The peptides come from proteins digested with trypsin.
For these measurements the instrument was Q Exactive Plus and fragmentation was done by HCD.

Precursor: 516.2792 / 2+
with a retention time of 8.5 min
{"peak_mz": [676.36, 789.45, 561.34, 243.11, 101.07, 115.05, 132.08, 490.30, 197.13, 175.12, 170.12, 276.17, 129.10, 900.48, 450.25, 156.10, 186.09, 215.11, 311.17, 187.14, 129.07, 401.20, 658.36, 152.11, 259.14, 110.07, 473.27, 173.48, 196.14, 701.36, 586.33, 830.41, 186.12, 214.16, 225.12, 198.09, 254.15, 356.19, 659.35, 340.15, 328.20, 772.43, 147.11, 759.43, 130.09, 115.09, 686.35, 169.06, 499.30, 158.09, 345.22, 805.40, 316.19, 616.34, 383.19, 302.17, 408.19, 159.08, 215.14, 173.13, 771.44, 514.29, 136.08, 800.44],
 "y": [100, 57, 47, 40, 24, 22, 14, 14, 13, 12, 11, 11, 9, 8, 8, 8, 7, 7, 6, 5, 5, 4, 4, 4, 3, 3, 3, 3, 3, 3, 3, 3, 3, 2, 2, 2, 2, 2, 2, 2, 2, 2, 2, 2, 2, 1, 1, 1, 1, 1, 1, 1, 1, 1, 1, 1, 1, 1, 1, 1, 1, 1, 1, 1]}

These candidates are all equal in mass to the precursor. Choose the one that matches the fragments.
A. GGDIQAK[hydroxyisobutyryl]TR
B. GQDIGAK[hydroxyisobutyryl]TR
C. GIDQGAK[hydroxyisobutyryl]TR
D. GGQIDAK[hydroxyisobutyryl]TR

Candidate D: GGQIDAK[hydroxyisobutyryl]TR. How many b and y ions match? 5 for A, 5 for B, 4 for C and 9 for D.

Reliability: probable
Assigned peaks:
Imm-Q	101.07
b2+	115.05
y1-NH3+	158.09
y1+	175.12
int GQ	186.09
a3+	215.11
b3+	243.11
y2-NH3+	259.14
y2+	276.17
int K[hydroxyisobutyryl]T	316.19
a4+	328.20
b4+	356.19
int DAK[hydroxyisobutyryl]	401.20
y7-H2O++	450.25
y3-NH3+	473.27
y3+	490.30
int IDAK[hydroxyisobutyryl]	514.29
y4+	561.34
y5-H2O+	658.36
y5+	676.36
y6-H2O+	771.44
y6-NH3+	772.43
y6+	789.45
y7-NH3+	900.48